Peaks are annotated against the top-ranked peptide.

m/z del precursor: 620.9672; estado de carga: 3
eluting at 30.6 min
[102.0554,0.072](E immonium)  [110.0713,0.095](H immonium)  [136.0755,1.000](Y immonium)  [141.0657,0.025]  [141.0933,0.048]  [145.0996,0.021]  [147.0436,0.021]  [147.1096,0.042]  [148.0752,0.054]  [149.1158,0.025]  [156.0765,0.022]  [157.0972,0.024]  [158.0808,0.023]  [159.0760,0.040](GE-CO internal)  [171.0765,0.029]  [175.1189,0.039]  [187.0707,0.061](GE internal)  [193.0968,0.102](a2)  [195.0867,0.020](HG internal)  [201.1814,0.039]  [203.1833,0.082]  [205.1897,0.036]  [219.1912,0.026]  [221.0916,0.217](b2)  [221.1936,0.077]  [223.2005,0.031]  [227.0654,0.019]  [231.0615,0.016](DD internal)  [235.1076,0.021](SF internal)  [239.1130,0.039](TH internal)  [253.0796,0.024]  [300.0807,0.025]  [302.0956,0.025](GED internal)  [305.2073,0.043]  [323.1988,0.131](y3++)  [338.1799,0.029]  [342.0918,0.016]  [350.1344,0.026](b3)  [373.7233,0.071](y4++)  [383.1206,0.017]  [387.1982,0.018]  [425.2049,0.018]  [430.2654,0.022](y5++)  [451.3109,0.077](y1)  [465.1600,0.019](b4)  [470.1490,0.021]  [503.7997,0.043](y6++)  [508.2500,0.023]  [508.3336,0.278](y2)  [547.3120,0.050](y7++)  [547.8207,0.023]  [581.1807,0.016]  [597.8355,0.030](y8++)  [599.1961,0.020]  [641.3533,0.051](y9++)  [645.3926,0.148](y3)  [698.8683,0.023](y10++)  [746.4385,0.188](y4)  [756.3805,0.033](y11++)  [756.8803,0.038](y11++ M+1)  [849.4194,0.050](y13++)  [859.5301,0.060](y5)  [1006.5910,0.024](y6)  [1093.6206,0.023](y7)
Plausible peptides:
1) YGEDDSTSFITHGK[iTRAQ8plex] | 99%
Modifications: an iTRAQ 8-plex tag on K14
Theoretical neutral mass: 1859.8844 Da
Intensity explained: 76%
Protein: Protein containing Polysaccharide lyase family 8, central (C7M84_023749, A0A3R7QLT7)
Species: Penaeus vannamei
Order taken from the database: none

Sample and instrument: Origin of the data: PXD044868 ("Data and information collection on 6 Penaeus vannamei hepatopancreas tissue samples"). The sample was sourced from Penaeus vannamei. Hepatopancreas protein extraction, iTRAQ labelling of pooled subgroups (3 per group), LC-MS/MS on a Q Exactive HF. Recorded for this sample: material: hepatopancreas; treatment: white spot syndrome virus infection; time: 12 h post infection. Proteolysis: trypsin. The instrument used was Q Exactive HF.